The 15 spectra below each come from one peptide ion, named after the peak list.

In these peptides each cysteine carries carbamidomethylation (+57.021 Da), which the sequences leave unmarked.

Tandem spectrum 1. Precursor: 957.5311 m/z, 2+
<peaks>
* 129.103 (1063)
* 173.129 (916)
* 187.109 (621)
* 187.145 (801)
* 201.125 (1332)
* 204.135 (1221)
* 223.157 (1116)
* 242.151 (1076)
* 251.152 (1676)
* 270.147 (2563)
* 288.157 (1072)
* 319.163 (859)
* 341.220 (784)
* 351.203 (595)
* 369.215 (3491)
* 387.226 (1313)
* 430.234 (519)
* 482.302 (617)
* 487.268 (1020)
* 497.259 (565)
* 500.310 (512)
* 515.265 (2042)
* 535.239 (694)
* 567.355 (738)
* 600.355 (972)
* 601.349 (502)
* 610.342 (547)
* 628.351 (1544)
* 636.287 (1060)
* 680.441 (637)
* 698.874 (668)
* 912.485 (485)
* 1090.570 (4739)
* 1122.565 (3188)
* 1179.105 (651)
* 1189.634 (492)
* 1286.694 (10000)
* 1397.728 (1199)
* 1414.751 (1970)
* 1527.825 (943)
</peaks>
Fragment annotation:
y6: 601.349
y9^2: 497.259
y10: 1090.570
y11: 1189.634
y12: 1286.694
y13: 1414.751
y14: 1527.825
b2: 201.125
b3: 288.157
b4: 387.226
b5: 500.310
y13-NH3: 1397.728
y13-H2O^2: 698.874
b3-H2O: 270.147
b4-H2O: 369.215
b5-H2O: 482.302
a2: 173.129
int. SV: 187.109
int. IQ: 242.151
int. VIQ: 341.220
Possible peptides:
1) SLSVIQPVPYQTAAGNLR (confidence 99%)
Mass error: +5.5 ppm

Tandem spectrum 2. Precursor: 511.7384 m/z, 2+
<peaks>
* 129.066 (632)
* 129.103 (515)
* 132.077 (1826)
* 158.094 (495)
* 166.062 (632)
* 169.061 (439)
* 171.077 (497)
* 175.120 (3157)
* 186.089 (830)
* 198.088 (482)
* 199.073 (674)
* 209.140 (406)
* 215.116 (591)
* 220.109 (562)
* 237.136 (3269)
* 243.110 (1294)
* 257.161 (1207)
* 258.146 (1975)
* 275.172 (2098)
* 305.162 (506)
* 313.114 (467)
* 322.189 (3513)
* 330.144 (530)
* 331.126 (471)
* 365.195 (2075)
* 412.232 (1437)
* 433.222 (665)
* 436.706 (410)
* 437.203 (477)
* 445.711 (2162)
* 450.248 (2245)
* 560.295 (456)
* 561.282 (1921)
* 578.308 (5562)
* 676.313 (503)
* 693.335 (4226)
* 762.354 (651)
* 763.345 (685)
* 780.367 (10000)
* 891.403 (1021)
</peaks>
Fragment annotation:
y1: 175.120
y2: 322.189
y3: 450.248
y4: 578.308
y5: 693.335
y6: 780.367
b3: 243.110
b4: 330.144
y1-NH3: 158.094
y2-NH3: 305.162
y3-NH3: 433.222
y4-H2O: 560.295
y4-NH3: 561.282
y5-NH3: 676.313
y6-H2O: 762.354
y6-NH3: 763.345
y7-NH3: 891.403
y7-H2O^2: 445.711
b4-NH3: 313.114
a3: 215.116
int. GQ: 186.089
int. QSD: 331.126
Possible peptides:
1) GGQSDQQFR (confidence 99%)
Mass error: +4.4 ppm

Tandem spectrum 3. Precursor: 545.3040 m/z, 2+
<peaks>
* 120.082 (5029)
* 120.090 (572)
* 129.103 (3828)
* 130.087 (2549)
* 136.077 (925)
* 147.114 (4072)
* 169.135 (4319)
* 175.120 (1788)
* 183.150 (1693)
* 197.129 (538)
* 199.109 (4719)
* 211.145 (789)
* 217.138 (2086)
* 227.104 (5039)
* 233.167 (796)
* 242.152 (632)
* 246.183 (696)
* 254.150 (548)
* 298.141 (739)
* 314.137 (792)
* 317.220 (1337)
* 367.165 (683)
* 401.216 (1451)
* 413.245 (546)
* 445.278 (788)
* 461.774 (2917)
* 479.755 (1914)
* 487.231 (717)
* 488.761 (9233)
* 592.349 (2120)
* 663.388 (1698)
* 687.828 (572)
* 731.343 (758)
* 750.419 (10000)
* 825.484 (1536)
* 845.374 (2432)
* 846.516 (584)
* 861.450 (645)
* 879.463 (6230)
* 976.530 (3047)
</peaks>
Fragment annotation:
y1: 147.114
y2: 246.183
y3: 317.220
y5: 445.278
y6: 592.349
y7: 663.388
y8: 750.419
y9: 879.463
y10^2: 488.761
b2: 211.145
y1-H2O: 129.103
y1-NH3: 130.087
y9-H2O: 861.450
y10-H2O^2: 479.755
a2: 183.150
int. PE-CO: 199.109
int. PE: 227.104
int. AAV: 242.152
int. PES: 314.137
Imm-F: 120.082
Possible peptides:
1) IPESAFGAAVK (confidence 99%)
Mass error: +6.3 ppm

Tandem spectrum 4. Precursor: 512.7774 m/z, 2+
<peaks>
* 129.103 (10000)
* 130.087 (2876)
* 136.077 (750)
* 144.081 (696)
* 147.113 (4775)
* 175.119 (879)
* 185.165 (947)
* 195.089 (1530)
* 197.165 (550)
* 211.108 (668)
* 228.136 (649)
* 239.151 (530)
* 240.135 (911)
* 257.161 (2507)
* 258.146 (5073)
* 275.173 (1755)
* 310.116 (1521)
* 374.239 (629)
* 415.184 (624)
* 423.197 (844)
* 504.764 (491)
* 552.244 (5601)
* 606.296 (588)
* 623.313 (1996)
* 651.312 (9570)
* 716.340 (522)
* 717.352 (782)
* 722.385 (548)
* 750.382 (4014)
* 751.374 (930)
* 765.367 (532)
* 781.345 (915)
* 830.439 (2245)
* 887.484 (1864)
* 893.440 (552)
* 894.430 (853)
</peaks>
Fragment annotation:
y1: 147.113
y2: 275.173
y3: 374.239
y8: 887.484
b2: 195.089
b3: 310.116
b4: 423.197
b5: 552.244
b6: 651.312
b7: 750.382
y1-H2O: 129.103
y1-NH3: 130.087
y2-H2O: 257.161
y2-NH3: 258.146
a6: 623.313
a7: 722.385
int. VQ: 228.136
int. GDLE: 415.184
Possible peptides:
1) HGDLEVVQK (confidence 99%)
Mass error: +5.2 ppm

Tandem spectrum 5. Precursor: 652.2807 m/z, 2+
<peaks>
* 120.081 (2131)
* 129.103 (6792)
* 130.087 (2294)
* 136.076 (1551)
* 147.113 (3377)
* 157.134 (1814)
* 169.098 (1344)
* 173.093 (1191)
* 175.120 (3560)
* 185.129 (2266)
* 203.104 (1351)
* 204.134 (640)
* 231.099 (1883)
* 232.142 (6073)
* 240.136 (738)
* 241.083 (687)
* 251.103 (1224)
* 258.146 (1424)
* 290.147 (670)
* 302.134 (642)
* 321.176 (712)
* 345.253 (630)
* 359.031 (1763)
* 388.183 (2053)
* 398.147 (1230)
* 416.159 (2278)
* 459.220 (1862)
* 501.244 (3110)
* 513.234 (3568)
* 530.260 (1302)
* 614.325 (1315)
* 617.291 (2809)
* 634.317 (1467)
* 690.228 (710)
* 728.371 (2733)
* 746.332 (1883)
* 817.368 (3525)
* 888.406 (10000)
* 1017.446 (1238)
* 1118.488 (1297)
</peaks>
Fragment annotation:
y1: 175.120
y2: 232.142
y5: 501.244
y6: 614.325
y7: 728.371
y8: 888.406
y9^2: 513.234
b3: 416.159
b5: 690.228
b3-H2O: 398.147
a2: 251.103
Imm-Y: 136.076
Possible peptides:
1) DYHCNLGPDGR (confidence 99%)
Mass error: +4.4 ppm

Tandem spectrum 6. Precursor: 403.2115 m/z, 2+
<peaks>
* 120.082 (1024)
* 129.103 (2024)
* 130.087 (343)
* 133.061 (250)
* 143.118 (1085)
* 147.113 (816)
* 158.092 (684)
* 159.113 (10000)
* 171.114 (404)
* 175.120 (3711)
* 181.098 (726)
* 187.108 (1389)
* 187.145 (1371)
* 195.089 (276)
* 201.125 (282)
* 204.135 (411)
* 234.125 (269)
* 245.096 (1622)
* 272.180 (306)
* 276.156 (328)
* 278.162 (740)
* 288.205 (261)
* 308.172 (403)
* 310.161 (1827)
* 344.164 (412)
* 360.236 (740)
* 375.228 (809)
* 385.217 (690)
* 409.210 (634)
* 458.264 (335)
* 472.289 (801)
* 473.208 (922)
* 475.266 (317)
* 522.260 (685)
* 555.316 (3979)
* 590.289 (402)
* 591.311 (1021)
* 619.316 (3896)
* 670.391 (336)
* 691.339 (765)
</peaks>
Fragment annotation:
y1: 147.113
y2: 276.156
y3: 375.228
y4: 522.260
y5: 619.316
y5^2: 310.161
b2: 187.108
y1-H2O: 129.103
y1-NH3: 130.087
y4-CH4SO: 458.264
y5-CH4SO: 555.316
y5-CH4SO^2: 278.162
a2: 159.113
int. PM(+15.99): 245.096
int. VPM(+15.99): 344.164
int. PM(+15.99)VE: 473.208
Possible peptides:
1) SVPM(+15.99)VEK (confidence 99%)
Mass error: +4.1 ppm

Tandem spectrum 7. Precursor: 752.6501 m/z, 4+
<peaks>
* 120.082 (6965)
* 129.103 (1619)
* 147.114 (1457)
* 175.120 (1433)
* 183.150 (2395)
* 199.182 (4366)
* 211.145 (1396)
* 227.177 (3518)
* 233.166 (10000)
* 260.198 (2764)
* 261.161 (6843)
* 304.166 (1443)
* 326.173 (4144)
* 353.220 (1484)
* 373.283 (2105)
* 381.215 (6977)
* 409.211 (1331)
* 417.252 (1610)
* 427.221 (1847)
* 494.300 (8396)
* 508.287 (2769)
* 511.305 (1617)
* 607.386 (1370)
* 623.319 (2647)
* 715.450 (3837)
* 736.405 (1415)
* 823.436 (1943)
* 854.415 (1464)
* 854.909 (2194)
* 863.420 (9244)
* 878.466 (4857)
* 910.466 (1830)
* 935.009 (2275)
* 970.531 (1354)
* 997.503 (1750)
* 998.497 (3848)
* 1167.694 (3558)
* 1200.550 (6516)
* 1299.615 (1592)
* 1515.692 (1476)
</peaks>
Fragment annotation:
y1: 175.120
y4: 508.287
y5: 623.319
y6: 736.405
y7: 823.436
y8: 910.466
y9: 997.503
b19^2: 878.466
b20^2: 935.009
b21^2: 970.531
Imm-F: 120.082
Possible peptides:
1) TNTGHSLGVAALAAHPSGIIAASSSIDSFVR (confidence 90%)
Mass error: +6.3 ppm

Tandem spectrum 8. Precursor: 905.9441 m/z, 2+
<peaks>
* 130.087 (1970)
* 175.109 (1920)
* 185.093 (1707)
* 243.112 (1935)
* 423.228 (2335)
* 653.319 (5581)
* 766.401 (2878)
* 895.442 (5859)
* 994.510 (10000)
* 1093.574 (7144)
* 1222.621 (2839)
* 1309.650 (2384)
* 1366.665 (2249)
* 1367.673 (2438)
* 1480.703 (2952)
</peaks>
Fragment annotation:
y3: 423.228
y5: 653.319
y6: 766.401
y7: 895.442
y8: 994.510
y9: 1093.574
y10: 1222.621
y11: 1309.650
y12: 1366.665
y13: 1480.703
y1-NH3: 130.087
b2-H2O: 185.093
a2: 175.109
y12 13C: 1367.673
Possible peptides:
1) TTQNGSEVVELTEFEK (confidence 99%)
Mass error: +5.7 ppm

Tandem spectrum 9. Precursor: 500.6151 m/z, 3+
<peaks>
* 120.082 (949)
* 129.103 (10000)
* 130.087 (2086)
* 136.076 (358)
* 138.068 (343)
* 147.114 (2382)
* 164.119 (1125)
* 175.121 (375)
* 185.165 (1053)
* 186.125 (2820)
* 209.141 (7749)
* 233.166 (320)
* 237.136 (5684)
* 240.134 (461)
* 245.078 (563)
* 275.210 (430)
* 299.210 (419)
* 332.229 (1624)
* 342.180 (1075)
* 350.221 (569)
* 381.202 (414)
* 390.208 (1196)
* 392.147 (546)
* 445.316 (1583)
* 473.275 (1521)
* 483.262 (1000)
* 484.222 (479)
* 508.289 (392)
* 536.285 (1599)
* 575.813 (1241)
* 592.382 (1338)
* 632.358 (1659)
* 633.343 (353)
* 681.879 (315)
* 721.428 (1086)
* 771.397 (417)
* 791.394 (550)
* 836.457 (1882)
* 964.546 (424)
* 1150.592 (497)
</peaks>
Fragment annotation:
y1: 147.114
y2: 275.210
y3: 332.229
y4: 445.316
y5: 592.382
y6: 721.428
y7: 836.457
y8: 964.546
y10^2: 575.813
y11^2: 632.358
y12^2: 681.879
b2: 237.136
b3: 350.221
b5: 536.285
b7^2: 390.208
y1-H2O: 129.103
y1-NH3: 130.087
b7-H2O^2: 381.202
b10-H2O: 1150.592
a2: 209.141
a5: 508.289
int. GK: 186.125
int. DE: 245.078
int. IGK: 299.210
int. DEF: 392.147
Imm-F: 120.082
Possible peptides:
1) HVIGEKDEFIGKK (confidence 99%)
Mass error: +6.1 ppm
Protein's organism: Arabidopsis thaliana

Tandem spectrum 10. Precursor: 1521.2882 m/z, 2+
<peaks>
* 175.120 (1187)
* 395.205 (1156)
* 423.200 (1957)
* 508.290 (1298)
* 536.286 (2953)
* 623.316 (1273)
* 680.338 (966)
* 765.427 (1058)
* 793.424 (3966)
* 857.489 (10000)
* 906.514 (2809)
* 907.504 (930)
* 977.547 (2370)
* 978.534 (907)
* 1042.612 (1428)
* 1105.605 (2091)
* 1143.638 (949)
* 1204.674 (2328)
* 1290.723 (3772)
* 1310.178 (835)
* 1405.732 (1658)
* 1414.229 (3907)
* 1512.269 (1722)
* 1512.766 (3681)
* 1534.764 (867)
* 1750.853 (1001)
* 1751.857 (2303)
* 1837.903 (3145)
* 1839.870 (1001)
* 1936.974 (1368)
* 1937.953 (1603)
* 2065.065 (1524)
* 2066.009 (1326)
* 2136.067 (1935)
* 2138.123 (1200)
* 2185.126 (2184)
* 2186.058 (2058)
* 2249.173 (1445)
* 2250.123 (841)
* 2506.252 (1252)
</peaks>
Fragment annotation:
y1: 175.120
y8: 857.489
y10: 1042.612
y11: 1143.638
y12: 1290.723
y13: 1405.732
y16: 1750.853
y17: 1837.903
y18: 1936.974
y20: 2136.067
y21: 2249.173
y25^2: 1310.178
y27^2: 1414.229
b4: 423.200
b5: 536.286
b6: 623.316
b7: 680.338
b8: 793.424
b9: 906.514
b10: 977.547
b11: 1105.605
b12: 1204.674
b17: 1751.857
a4: 395.205
a5: 508.290
a8: 765.427
precursor-H2O^2: 1512.269
precursor-NH3^2: 1512.766
Possible peptides:
1) VDAHLSGLLAQVSSEEDFTGKPGQSTVLR (confidence 99%)
Mass error: +5.0 ppm

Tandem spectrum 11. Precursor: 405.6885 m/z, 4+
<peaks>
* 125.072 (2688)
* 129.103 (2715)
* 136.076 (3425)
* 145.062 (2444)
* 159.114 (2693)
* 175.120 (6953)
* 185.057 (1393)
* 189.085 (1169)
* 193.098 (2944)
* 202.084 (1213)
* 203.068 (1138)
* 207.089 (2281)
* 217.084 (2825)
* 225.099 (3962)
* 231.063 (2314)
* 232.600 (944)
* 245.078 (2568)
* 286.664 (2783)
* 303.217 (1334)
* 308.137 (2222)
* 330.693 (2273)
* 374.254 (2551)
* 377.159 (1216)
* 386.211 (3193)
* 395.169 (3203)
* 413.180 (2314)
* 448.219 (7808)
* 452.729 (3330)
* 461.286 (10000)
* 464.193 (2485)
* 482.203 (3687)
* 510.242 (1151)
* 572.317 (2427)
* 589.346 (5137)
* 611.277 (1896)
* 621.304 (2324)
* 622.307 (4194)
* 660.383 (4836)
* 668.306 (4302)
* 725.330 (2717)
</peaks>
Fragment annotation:
y1: 175.120
y2: 303.217
y3: 374.254
y4: 461.286
y5: 589.346
y6: 660.383
y6^2: 330.693
y8^2: 452.729
y9^2: 510.242
b2: 225.099
b4: 413.180
y5-NH3: 572.317
y5-NH3^2: 286.664
y7-H2O^2: 386.211
b2-H2O: 207.089
b3-H2O: 308.137
b4-H2O: 395.169
b5-H2O: 482.203
int. DD-CO: 203.068
int. TD: 217.084
int. DD: 231.063
int. DE: 245.078
Possible peptides:
1) HSTSSTDDEAQSAKR (confidence 99%)
Mass error: +4.1 ppm

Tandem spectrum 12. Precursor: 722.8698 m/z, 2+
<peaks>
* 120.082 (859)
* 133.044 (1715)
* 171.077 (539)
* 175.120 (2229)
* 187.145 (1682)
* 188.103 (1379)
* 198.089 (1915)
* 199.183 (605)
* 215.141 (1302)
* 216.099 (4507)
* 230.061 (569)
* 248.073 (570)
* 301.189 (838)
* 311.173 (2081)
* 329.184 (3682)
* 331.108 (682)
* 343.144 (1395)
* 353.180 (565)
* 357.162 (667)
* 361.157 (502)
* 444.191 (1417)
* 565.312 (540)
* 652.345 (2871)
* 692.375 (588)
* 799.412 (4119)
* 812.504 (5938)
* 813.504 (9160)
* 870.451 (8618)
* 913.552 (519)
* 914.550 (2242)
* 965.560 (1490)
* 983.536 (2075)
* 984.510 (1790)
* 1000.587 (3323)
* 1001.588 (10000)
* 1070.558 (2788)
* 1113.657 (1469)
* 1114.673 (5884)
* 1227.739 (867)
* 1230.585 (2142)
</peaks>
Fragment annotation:
y1: 175.120
y5: 565.312
y6: 652.345
y7: 799.412
y8: 870.451
y9: 983.536
b2: 215.141
b3-H2O: 357.162
b4-H2O: 444.191
a2: 187.145
int. CSI-H2O: 343.144
int. CSI: 361.157
Imm-F: 120.082
Imm-C(cam): 133.044
Possible peptides:
1) ITCSIAFSFSGVR (confidence 99%)
Mass error: +4.8 ppm

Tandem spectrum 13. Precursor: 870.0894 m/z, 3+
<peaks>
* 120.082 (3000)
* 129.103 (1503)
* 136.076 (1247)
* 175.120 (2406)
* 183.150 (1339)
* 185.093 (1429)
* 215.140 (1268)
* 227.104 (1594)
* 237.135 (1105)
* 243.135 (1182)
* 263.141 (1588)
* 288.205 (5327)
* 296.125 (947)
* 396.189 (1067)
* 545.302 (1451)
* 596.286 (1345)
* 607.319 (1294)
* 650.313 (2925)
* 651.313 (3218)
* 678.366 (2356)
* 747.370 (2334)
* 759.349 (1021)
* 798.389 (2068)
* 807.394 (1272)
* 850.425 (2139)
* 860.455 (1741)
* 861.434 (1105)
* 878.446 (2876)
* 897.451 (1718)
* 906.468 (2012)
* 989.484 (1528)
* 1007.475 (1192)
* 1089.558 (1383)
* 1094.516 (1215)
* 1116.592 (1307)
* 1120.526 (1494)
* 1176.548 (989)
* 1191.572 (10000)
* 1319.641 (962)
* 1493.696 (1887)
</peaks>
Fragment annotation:
y1: 175.120
y2: 288.205
y5: 607.319
y6: 678.366
y7: 807.394
y8: 878.446
y9: 1007.475
y10: 1094.516
y11: 1191.572
y11^2: 596.286
y12: 1319.641
b12: 1176.548
y9-H2O: 989.484
b5-H2O: 396.189
b8-H2O: 651.313
b9-H2O: 798.389
b10-H2O: 897.451
int. PS: 185.093
Imm-F: 120.082
Possible peptides:
1) AGTPSPTGFVM(+15.99)NLQPSEAEAGFDIR (confidence 90%)
Mass error: +7.2 ppm

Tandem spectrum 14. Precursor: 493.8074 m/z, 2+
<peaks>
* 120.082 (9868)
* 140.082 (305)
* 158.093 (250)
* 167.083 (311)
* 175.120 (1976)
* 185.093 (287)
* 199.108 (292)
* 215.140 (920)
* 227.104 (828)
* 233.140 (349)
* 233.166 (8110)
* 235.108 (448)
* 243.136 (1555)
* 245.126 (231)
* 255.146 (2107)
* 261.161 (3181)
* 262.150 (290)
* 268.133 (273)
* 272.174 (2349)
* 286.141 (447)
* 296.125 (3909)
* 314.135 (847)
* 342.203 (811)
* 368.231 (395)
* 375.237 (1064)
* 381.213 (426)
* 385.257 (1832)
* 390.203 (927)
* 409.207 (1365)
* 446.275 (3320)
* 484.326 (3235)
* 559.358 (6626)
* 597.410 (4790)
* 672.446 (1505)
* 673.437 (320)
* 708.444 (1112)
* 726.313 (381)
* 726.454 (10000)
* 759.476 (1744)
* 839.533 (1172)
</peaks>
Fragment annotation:
y1: 175.120
y2: 272.174
y3: 385.257
y4: 484.326
y5: 597.410
y6: 726.454
y7: 839.533
b2: 261.161
b3: 390.203
y1-NH3: 158.093
y2-NH3: 255.146
y3-NH3: 368.231
y6-H2O: 708.444
a2: 233.166
int. LE-CO: 215.140
int. LE: 243.136
int. ELV: 342.203
Imm-F: 120.082
Possible peptides:
1) FLELVLPR (confidence 99%)
Mass error: +4.2 ppm

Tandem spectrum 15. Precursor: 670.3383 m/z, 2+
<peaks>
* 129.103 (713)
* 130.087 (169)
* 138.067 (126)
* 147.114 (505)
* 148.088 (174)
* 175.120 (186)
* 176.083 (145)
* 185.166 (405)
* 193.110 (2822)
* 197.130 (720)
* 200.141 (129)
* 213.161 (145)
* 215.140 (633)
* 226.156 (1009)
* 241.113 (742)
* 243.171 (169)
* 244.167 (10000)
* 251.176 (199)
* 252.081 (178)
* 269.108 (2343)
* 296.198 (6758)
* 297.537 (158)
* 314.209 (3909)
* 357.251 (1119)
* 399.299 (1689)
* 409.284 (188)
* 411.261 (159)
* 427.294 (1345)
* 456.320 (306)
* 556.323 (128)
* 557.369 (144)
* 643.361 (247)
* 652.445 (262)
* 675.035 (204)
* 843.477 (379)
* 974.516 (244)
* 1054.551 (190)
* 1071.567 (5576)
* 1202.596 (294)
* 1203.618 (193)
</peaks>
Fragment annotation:
y1: 175.120
y6: 556.323
y7: 643.361
y9: 843.477
y10: 974.516
y11: 1071.567
b2: 269.108
a2: 241.113
Possible peptides:
1) HMPMSLSGAGPVR (confidence 99%)
Mass error: +6.3 ppm

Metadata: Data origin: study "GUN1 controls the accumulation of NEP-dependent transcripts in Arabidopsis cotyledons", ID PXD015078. This one is from Arabidopsis thaliana. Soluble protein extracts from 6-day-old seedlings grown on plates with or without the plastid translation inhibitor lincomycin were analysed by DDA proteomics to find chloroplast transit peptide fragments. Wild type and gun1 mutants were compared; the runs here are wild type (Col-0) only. Digested with trypsin. The instrument in this experiment was Q Exactive.